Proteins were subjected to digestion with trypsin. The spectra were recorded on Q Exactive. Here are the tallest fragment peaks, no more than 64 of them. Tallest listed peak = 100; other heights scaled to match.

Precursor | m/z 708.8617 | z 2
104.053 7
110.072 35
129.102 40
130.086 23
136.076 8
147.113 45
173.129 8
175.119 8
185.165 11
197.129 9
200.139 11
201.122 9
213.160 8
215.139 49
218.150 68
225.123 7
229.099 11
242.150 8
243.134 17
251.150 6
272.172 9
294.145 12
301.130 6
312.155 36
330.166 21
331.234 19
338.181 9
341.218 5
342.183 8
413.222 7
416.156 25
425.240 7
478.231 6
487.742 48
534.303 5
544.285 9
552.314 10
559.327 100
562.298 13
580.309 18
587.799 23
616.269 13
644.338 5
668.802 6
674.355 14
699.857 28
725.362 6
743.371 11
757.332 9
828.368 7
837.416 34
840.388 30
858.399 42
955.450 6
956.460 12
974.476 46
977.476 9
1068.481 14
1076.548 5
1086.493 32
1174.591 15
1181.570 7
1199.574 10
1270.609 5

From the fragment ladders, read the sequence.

Precursor m/z 708.8617, charge 2+, neutral mass 1415.709 Da.

For the y series, read from the C-terminus and start from water plus a proton (19.018):
y1 147.113: +128.095 = K
y2 218.150: +71.037 = A
y3 331.234: +113.084 = L/I
y5 559.327: +228.093 = tentatively D + L/I, or E + V, or M + P, or N + N, order unknown
y6 674.355: +115.028 = D
y7 837.416: +163.061 = Y
y8 974.476: +137.060 = H
y10 1174.591: +200.115 = tentatively L/I + S, or T + V, order unknown
Last y -> MH+ (whole peptide): 242.13 = tentatively E + L/I, or K + N, order unknown

b ladder (N-terminus first), start = proton (1.007):
b2 243.134: +242.127 = tentatively E + L/I, or K + N, order unknown
b3 330.166: +87.032 = S
b5 580.309: +250.143 = tentatively H + L/I, order unknown
b6 743.371: +163.062 = Y
b7 858.399: +115.028 = D
b8 955.450: +97.051 = P
b9 1086.493: +131.043 = M
b10 1199.574: +113.081 = L/I
b11 1270.609: +71.035 = A
Gap from the last b ion to MH+ - H2O: 128.10 = K

b 330.166 plus y 974.476 differs from the neutral mass plus two protons by 113.08 = L/I

Reading, N- to C-terminus: [242.127]SLHYDPMLAK (unresolved stretches are given as masses). I and L are not distinguished.

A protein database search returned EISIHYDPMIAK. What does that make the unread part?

242.127 Da is EI, whose residues add up to 242.127.
The peptide's calculated mass is 1415.712 Da.

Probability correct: 0.99
Matched peaks: 104.053: imm M | 110.072: imm H | 129.102: y1-H2O | 130.086: y1-NH3 | 136.076: imm Y | 147.113: y1 | 200.139: y2-H2O | 201.122: y2-NH3 | 215.139: a2 | 218.150: y2 | 225.123: b2-H2O | 229.099: internal-PM | 243.134: b2 | 251.150: internal-IH | 301.130: internal-HY | 312.155: b3-H2O | 330.166: b3 | 331.234: y3 | 338.181: internal-SIH | 342.183: internal-PMI | 413.222: internal-PMIA | 416.156: internal-HYD | 425.240: b4-H2O | 478.231: b8²⁺ | 487.742: y8²⁺ | 544.285: y9²⁺ | 552.314: a5 | 559.327: y5 | 562.298: b5-H2O | 580.309: b5 | 587.799: y10²⁺ | 644.338: y11²⁺ | 674.355: y6 | 699.857: prec-H2O²⁺ | 725.362: b6-H2O | 743.371: b6 | 837.416: y7 | 840.388: b7-H2O | 858.399: b7 | 955.450: b8 | 956.460: y8-H2O | 974.476: y8 | 1068.481: b9-H2O | 1086.493: b9 | 1174.591: y10 | 1181.570: b10-H2O | 1199.574: b10 | 1270.609: b11